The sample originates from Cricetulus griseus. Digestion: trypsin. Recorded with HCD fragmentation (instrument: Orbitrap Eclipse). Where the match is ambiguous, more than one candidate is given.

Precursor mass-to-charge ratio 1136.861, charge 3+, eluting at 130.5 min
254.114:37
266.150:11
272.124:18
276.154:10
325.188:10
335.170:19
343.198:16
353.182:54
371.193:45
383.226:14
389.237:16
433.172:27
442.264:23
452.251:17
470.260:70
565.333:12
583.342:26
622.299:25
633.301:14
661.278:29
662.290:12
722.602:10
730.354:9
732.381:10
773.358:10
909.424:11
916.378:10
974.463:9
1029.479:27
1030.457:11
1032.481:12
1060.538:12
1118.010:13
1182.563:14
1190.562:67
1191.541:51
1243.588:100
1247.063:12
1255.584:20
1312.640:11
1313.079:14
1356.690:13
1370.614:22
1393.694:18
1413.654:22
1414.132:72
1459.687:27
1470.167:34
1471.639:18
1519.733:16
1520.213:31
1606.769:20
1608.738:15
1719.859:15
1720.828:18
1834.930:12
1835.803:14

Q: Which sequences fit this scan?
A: SPSVVISDDEPGYDLDLFCIPNHYVEDLEK 99%

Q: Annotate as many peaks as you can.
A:
m/z 254.114: b3-H2O
m/z 272.124: b3
m/z 276.154: y2
m/z 325.188: internal IPN
m/z 343.198: a4
m/z 353.182: b4-H2O
m/z 371.193: b4
m/z 383.226: internal PSVV
m/z 389.237: y3
m/z 433.172: internal PGYD
m/z 442.264: a5
m/z 452.251: b5-H2O
m/z 470.260: b5
m/z 565.333: b6-H2O
m/z 583.342: b6
m/z 622.299: y10(2+)
m/z 633.301: y5
m/z 661.278: internal PGYDLD
m/z 730.354: y12(2+)
m/z 732.381: y6
m/z 909.424: y15-NH3(2+)
m/z 974.463: y16(2+)
m/z 1029.479: b10
m/z 1032.481: y8
m/z 1190.562: y20(2+)
m/z 1243.588: y10
m/z 1356.690: y11
m/z 1413.654: y24(2+)
m/z 1459.687: y12
m/z 1470.167: y25(2+)
m/z 1519.733: y26(2+)
m/z 1606.769: y13
m/z 1719.859: y14

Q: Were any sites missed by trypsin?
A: The peptide contains none.

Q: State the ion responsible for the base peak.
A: What appears at m/z 1243.588 is y10, namely the last 10 residues (PNHYVEDLEK), charge 1+.